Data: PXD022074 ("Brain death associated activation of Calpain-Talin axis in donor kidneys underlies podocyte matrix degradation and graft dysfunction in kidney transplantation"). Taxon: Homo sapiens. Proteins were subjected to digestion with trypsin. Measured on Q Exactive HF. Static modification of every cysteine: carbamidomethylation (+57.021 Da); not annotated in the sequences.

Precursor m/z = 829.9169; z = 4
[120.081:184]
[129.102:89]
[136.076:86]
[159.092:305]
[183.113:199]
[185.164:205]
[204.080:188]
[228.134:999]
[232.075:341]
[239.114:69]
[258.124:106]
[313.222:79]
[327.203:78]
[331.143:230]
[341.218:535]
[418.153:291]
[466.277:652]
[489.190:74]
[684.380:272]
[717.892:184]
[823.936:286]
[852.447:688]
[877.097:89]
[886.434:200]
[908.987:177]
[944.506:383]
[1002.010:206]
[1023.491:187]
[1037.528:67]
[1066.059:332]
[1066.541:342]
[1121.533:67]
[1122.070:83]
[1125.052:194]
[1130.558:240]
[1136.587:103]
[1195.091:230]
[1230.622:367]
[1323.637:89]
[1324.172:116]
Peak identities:
- y4, 466.277
- y6 +AF, 684.380
- y8 +SD, 886.434
- y9 +H, 1023.491
- y10 +L, 1136.587
- y13^2 +GKL, 717.892
- y15^2 +PD, 823.936
- y16^2 +G, 852.447
- y17^2 +L, 908.987
- y18^2 +A, 944.506
- y19^2 +D, 1002.010
- y20^2 +A, 1037.528
- y21^2 +G, 1066.059
- y22^2 +E, 1130.558
- y23^2 +E, 1195.091
- y24^2 +A, 1230.622
- y25^2 +W, 1323.637
- b3 +GAV, 228.134
- b4 +L, 341.218
- y22-17^2, 1122.070
- a4, 313.222
- int(CA-28), 204.080
- int(CA), 232.075
- int(AW), 258.124
- int(VCA), 331.143
- int(CAW), 418.153
- int(CAWA), 489.190
- Imm-F, 120.081
- Imm-W, 159.092
Putative peptide: GAVLVCAWAEEGADALGPDGKLLHSDAFPPPR - 99%
Chemical formula: C148H226N40O45S; Intensity explained: 84%; Backbone bonds with an ion: 19 of 31; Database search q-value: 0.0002; From protein: Ketohexokinase (KHK, P50053); Position in protein: 218-249; Species: Homo sapiens; Observed mass: 3315.638 Da